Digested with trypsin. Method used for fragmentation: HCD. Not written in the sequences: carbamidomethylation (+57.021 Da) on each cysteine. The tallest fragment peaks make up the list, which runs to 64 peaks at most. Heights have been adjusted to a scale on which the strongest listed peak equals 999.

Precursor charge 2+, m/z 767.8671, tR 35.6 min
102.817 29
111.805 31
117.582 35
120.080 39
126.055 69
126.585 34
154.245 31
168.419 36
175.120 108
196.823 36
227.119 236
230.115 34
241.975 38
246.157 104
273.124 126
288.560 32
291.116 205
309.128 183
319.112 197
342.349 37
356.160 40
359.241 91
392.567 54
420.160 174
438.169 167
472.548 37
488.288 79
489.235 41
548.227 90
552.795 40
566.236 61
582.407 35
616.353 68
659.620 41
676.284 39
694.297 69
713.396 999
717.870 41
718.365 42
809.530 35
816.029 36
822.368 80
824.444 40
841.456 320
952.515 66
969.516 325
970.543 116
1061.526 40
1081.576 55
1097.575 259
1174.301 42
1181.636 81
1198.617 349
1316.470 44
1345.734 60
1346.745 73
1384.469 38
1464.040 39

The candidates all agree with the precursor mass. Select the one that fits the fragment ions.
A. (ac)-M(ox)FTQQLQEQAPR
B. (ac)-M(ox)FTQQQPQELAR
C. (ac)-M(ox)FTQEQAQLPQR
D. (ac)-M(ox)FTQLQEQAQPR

Candidate B: (ac)-M(ox)FTQQQPQELAR. Matched b and y ions by option: 8 for A, 13 for B, 6 for C and 6 for D.

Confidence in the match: 99%
Labelled peaks:
m/z 175.120: y1+
m/z 246.157: y2+
m/z 359.241: y3+
m/z 488.288: y4+
m/z 616.353: y5+
m/z 713.396: y6+
m/z 841.456: y7+
m/z 969.516: y8+
m/z 1097.575: y9+
m/z 1198.617: y10+
m/z 438.169: b3+
m/z 566.236: b4+
m/z 694.297: b5+
m/z 273.124: b2-CH4SO+
m/z 319.112: b2-H2O+
m/z 420.160: b3-H2O+
m/z 548.227: b4-H2O+
m/z 676.284: b5-H2O+
m/z 309.128: a2+
m/z 230.115: int. TQ
m/z 120.080: immonium F